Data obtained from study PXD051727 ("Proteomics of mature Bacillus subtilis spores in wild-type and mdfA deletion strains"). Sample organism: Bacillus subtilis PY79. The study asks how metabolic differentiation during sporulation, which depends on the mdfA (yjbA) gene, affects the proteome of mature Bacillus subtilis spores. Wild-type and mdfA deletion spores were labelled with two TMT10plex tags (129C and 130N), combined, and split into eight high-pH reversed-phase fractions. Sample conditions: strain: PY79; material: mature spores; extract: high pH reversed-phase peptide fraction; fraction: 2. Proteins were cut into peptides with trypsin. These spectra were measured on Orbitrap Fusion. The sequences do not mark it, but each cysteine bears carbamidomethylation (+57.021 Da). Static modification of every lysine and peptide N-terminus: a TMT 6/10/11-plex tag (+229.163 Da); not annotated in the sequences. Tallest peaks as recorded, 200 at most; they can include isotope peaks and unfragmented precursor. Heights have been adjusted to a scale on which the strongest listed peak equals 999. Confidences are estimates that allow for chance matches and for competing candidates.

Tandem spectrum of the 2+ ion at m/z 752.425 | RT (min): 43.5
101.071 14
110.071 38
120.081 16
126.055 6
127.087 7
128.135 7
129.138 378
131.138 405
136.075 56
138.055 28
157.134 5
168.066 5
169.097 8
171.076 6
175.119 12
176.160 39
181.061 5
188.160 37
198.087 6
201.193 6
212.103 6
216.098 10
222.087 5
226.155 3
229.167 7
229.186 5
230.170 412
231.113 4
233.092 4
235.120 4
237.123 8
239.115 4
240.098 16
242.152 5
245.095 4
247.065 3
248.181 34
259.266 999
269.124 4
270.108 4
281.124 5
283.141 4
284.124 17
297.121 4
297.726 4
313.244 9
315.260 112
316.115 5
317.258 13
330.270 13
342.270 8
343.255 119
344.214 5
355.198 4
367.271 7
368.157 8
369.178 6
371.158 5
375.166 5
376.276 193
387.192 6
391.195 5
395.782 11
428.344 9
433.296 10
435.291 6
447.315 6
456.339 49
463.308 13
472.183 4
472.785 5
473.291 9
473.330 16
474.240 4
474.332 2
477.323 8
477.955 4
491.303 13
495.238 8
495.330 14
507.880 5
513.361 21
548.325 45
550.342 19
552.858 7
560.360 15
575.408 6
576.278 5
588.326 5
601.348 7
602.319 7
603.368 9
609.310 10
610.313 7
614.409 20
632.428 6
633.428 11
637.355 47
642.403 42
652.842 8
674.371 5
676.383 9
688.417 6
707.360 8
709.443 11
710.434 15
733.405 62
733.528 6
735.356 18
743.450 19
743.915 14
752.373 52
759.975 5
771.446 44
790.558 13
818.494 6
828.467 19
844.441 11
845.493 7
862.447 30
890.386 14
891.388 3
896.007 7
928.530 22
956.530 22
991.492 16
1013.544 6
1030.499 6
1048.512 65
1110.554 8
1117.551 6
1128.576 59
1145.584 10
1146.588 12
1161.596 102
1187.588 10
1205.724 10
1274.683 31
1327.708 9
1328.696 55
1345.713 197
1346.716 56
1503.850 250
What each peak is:
whole tag 230.170
reporter ion 131.138
reporter ion 129.138
precursor 1503.850
y1 376.276
b1 343.255
a1 315.260
y9 1161.596
y8 1048.512
y5 733.405
b9 1128.576
b2 456.339
y3 548.325
b5 771.446
b4 642.403
y6 862.447
b7 956.530
a7 928.530
b3 513.361
a4 614.409
a5 743.450
b6 828.467
y7 991.492
imm. Q 101.071
precursor-NH3^2+ 743.915
y2 491.303
y6-H2O 844.441
a2 428.344
y2-H2O 473.291
y4 676.383
b9-H2O 1110.554
reporter ion 128.135
y8-H2O 1030.499
b8 1013.544
internal-GEE 316.115
Top hit: ILGEEGQGDK
Match confidence: near certain
Close rivals: none close
Mods: only the fixed ones; Share of listed intensity explained: 52%; From protein: Inositol-1-monophosphatase (suhB, Q45499); Location: 66-75; Neutral mass: 1502.835 Da; Order not shown by the fragments: none